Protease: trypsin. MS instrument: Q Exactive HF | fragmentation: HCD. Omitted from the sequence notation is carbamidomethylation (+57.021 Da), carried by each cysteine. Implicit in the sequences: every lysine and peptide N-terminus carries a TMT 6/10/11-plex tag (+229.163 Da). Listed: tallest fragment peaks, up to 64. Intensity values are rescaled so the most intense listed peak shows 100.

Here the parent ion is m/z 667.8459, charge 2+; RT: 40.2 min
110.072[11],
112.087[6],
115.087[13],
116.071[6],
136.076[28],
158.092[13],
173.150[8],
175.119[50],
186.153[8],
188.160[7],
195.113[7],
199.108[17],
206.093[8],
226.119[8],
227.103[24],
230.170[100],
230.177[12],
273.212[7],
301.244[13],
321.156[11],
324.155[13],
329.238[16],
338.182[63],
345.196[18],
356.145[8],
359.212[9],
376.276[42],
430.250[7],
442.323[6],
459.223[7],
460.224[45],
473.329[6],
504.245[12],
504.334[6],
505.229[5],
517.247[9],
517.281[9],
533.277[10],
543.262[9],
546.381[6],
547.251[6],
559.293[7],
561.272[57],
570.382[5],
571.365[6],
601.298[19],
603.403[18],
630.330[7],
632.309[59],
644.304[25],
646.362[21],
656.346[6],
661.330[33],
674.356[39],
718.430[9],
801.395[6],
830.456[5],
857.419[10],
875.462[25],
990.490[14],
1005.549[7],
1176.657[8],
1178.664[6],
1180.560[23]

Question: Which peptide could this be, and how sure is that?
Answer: DDTIPPEYR 0.99

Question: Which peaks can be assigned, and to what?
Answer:
175.119 y1 +R
338.182 y2 +Y
661.330 y5 +PPE
875.462 y7 +TI
990.490 y8 +D
345.196 b1 +D
460.224 b2 +D
561.272 b3 +T
674.356 b4 +I
158.092 y1-NH3
321.156 y2-NH3
547.251 y4-NH3
644.304 y5-NH3
543.262 b3-H2O
656.346 b4-H2O
533.277 a3
646.362 a4
195.113 int(PP)
199.108 int(PE-CO)
227.103 int(PE)
324.155 int(PPE)
112.087 R-NH3 immonium
136.076 Y immonium
230.170 intact tag

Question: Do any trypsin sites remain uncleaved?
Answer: None were missed.

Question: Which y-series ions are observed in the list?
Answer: y1, y2, y5, y7 and y8.

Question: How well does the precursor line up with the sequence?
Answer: The mass error is +4.2 ppm, as the calculated m/z is 667.8431.

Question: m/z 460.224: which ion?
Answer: Identity of m/z 460.224: b2 - the first 2 residues (DD), charge 1+.